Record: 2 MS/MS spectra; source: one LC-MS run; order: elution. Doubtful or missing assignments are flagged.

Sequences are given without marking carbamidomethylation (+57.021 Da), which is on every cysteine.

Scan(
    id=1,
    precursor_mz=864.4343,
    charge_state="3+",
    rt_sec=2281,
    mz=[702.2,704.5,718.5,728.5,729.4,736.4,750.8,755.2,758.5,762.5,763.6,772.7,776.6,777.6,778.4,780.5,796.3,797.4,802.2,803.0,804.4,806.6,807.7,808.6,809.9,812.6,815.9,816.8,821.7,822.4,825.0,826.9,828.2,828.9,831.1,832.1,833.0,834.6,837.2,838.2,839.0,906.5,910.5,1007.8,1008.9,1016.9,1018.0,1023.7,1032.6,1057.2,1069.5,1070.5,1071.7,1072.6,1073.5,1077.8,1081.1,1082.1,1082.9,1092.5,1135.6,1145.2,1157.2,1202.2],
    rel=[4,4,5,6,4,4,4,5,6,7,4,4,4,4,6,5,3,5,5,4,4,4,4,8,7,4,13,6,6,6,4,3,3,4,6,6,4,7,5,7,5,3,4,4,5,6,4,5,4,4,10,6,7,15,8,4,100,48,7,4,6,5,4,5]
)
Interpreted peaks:
1081.1 y18²⁺
1135.6 b10
815.9 b21³⁺
Best hit: TSNKPLMIIHHLDECPHSQALK with a sodium ion in place of a proton (+21.982 Da); the site is not settled 0.40

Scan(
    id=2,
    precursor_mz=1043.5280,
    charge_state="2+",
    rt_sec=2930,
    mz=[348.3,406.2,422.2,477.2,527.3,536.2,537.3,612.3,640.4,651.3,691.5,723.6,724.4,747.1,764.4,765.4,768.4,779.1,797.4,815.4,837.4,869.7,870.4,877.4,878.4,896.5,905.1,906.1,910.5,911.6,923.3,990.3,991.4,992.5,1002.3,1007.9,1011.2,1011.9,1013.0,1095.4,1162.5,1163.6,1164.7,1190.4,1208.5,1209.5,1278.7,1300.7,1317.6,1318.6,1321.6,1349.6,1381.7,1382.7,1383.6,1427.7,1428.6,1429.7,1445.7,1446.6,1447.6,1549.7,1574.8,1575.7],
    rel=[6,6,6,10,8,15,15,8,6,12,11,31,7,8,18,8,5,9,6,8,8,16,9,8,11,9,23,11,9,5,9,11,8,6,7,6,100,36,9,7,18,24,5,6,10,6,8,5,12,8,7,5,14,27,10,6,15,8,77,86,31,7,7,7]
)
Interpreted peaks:
422.2 y3
537.3 y4
765.4 y6
878.4 y7
1163.6 y10
1278.7 y11
1349.6 y12
1446.6 y13
723.6 y13²⁺
870.4 y15²⁺
348.3 b3
640.4 b5
923.3 b8
1095.4 b10
1208.5 b11
1321.6 b12
1549.7 b14
1428.6 y13-H2O
896.5 y16-H2O²⁺
1190.4 b11-H2O
612.3 a5
1164.7 y10+i
1209.5 b11+i
1447.6 y13+i
Best hit: LYAYEPADTALLLDN[Deamidated]M[Oxidation]KK 0.80; else LYAYEPADTALLLDNM[Oxidation]KK via the M+1 peak 0.15
From protein: Anterior gradient protein 2 homolog (AGR2, O95994)

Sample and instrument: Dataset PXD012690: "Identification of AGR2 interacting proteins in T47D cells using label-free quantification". Origin (species): Homo sapiens. The protease used was trypsin. Setup: LTQ Orbitrap Velos, CID. The fragment scans are low resolution (about ±0.5 m/z).